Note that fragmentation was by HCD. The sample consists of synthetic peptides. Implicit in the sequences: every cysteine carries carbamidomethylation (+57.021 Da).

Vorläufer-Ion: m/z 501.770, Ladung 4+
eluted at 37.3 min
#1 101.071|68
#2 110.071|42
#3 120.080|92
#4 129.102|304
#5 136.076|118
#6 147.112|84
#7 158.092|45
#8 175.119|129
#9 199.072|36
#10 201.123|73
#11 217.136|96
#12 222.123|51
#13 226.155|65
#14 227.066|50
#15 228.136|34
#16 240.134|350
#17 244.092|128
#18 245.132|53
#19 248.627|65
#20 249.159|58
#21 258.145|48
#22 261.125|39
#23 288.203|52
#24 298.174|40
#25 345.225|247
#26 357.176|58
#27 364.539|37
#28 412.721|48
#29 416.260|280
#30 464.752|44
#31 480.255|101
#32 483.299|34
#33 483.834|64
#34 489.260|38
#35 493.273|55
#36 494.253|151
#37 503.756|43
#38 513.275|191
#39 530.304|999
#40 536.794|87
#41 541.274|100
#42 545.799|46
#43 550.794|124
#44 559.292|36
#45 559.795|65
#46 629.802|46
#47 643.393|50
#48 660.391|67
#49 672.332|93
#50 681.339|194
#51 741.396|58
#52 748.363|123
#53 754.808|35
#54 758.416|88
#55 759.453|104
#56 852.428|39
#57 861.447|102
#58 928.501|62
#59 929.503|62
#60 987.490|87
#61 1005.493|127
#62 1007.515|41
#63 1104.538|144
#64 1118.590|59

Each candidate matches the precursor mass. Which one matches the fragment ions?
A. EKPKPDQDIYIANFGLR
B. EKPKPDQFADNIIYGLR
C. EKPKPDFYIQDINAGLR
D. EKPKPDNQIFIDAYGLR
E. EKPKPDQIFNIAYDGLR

Option C.

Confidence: secure, 99%
Assigned peaks: 101.071 -> Imm-Q, 120.080 -> Imm-F, 136.076 -> Imm-Y, 158.092 -> y1-NH3, 175.119 -> y1, 226.155 -> internal KP, 228.136 -> internal IN, 240.134 -> b2-H2O, 244.092 -> internal QD, 258.145 -> b2, 288.203 -> y2, 345.225 -> y3, 357.176 -> internal IQD, 412.721 -> b7-H2O 2+, 416.260 -> y4, 483.299 -> b4, 494.253 -> b8-H2O 2+, 513.275 -> y5-NH3, 530.304 -> y5, 550.794 -> b9-H2O 2+, 559.795 -> b9 2+, 643.393 -> y6, 672.332 -> b11-H2O 2+, 681.339 -> b11 2+, 741.396 -> y7-NH3, 748.363 -> internal PKPDFY, 758.416 -> y7, 929.503 -> y16-NH3 2+, 987.490 -> b8-H2O, 1005.493 -> b8, 1118.590 -> b9